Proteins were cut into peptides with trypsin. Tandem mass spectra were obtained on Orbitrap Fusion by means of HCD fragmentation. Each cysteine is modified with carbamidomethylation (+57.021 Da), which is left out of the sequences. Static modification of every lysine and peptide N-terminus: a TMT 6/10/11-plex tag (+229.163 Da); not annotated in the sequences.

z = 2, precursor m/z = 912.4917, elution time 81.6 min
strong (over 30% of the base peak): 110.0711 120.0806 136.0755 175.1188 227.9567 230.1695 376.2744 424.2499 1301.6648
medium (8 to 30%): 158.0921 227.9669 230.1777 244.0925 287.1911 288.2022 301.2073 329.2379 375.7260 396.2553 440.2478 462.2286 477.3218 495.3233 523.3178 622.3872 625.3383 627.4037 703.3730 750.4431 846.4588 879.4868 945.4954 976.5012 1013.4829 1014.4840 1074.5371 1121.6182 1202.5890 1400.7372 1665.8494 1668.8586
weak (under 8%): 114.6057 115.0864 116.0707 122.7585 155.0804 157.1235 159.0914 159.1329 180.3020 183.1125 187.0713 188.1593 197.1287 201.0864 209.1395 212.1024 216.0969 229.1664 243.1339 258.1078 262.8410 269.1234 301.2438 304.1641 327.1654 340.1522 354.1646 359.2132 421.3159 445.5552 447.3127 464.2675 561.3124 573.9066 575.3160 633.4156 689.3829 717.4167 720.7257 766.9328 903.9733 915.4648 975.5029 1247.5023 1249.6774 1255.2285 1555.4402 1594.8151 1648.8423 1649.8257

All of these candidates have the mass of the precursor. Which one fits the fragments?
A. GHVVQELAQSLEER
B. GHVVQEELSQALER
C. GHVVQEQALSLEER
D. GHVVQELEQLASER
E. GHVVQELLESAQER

GHVVQELEQLASER, choice D. Matched b and y ions per candidate: 13 for A, 16 for B, 13 for C, 20 for D and 13 for E.

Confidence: 99%
Identified fragments:
175.12	y1
304.16	y2
462.23	y4
575.32	y5
703.37	y6
945.50	y8
1074.54	y9
1202.59	y10
1301.66	y11
1400.74	y12
287.19	b1
424.25	b2
523.32	b3
622.39	b4
750.44	b5
879.49	b6
1121.62	b8
561.31	b8++
1249.68	b9
625.34	b9++
158.09	y1-NH3
396.26	a2
495.32	a3
903.97	p-NH3++
110.07	imm. H
230.17	tag ion